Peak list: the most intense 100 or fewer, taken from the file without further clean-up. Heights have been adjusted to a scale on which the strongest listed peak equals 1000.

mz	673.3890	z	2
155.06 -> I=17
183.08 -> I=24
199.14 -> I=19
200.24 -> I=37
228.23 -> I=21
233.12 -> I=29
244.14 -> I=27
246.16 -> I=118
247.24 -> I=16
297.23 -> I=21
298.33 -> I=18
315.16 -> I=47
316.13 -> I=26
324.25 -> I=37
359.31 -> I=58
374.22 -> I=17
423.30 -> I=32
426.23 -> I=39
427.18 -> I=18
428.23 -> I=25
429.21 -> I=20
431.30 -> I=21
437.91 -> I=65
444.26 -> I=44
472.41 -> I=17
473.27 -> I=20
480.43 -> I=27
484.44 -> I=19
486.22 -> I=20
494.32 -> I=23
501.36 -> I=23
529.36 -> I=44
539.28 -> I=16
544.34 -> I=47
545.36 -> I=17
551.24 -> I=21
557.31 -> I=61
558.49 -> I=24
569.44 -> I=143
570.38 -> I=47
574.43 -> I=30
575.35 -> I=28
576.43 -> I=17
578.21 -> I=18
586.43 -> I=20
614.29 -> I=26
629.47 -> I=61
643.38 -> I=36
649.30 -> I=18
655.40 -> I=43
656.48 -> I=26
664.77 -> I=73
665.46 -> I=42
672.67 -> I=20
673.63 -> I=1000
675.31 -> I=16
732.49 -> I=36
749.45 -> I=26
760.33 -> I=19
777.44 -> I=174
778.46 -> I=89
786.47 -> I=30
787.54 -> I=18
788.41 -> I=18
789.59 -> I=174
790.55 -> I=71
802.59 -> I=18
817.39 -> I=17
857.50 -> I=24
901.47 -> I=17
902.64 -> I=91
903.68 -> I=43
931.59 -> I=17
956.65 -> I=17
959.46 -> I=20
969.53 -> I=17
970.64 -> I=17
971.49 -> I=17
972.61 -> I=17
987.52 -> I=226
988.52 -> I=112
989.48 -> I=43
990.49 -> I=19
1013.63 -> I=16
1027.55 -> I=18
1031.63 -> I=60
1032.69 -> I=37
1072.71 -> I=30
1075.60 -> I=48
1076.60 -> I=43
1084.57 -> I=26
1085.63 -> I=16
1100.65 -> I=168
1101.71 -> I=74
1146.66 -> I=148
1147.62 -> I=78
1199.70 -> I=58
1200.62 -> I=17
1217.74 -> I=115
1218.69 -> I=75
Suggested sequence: KADEIGYPLLVK
How sure: almost certain
Molecular formula: C63H104N14O18 | Matched intensity: 53% | Backbone bonds with an ion: 11 of 11 | Measured neutral mass: 1344.763 Da
Peak assignments: b2-NH3 = 183.08; b2 = 200.24; y2-H2O = 228.23; y2 = 246.16; b3-H2O = 297.23; b3 = 315.16; y3 = 359.31; b4-H2O = 426.23; b4 = 444.26; y4 = 472.41; a5 = 529.36; b5-H2O = 539.28; b5 = 557.31; b5 iso1 = 558.49; y5 = 569.44; y5 iso1 = 570.38; b6 = 614.29; prec-H2O++ = 664.77; y6 = 732.49; a7 = 749.45; b7-NH3 = 760.33; b7 = 777.44; b7 iso1 = 778.46; y7 = 789.59; y7 iso1 = 790.55; b8-NH3 = 857.50; y8 = 902.64; y8 iso1 = 903.68; b9-H2O = 969.53; b9 = 987.52; b9 iso1 = 988.52; y9-H2O = 1013.63; y9 = 1031.63; y9 iso1 = 1032.69; b10 = 1100.65; b10 iso1 = 1101.71; y10 = 1146.66; y10 iso1 = 1147.62; b11 = 1199.70; b11 iso1 = 1200.62; y11 = 1217.74; y11 iso1 = 1218.69

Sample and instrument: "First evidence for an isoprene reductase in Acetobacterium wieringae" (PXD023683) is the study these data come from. The sample: organism: enrichment culture (Acetobacterium wieringae and Comamonas sp.); material: cells; medium: H2/bicarbonate minimal medium; treatment: isoprene; time: 10 days. The enzyme used for digestion was trypsin. The instrument was Orbitrap Fusion Lumos, and the fragmentation method was HCD. Expect fragment mass errors of up to 0.5 m/z.